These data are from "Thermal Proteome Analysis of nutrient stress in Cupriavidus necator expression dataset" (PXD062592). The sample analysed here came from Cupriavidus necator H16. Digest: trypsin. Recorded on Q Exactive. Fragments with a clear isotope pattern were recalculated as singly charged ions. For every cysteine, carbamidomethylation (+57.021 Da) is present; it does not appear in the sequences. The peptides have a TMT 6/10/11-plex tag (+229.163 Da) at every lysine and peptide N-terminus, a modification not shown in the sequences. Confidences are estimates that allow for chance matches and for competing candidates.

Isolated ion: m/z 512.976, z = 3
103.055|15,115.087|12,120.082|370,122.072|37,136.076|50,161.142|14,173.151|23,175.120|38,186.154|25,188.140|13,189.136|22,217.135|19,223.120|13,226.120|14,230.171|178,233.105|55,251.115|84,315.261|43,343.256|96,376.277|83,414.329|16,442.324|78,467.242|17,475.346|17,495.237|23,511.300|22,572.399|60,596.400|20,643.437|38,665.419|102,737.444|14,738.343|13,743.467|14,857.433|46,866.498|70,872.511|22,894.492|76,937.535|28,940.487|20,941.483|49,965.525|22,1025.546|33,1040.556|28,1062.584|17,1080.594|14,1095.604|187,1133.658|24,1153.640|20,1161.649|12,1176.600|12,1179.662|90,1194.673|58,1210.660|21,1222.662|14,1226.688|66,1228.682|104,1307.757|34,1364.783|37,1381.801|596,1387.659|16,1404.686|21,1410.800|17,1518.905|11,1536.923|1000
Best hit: LVPGFEAPVK + a sodium ion in place of a proton (+21.982 Da) (site open) [90%]
Taxon: Cupriavidus necator
Precursor neutral mass: 1535.906 Da
Marked peaks:
m/z 120.082: immonium F
m/z 230.171: whole tag
m/z 315.261: a1
m/z 343.256: b1
m/z 376.277: y1
m/z 414.329: a2
m/z 442.324: b2
m/z 475.346: y2
m/z 572.399: y3
m/z 596.400: b4
m/z 643.437: y4
m/z 743.467: b5
m/z 866.498: a6
m/z 894.492: b6
m/z 937.535: a7
m/z 965.525: b7
m/z 1062.584: b8
m/z 1095.604: y8
m/z 1133.658: a9
m/z 1161.649: b9
m/z 1194.673: y9
m/z 1536.923: precursor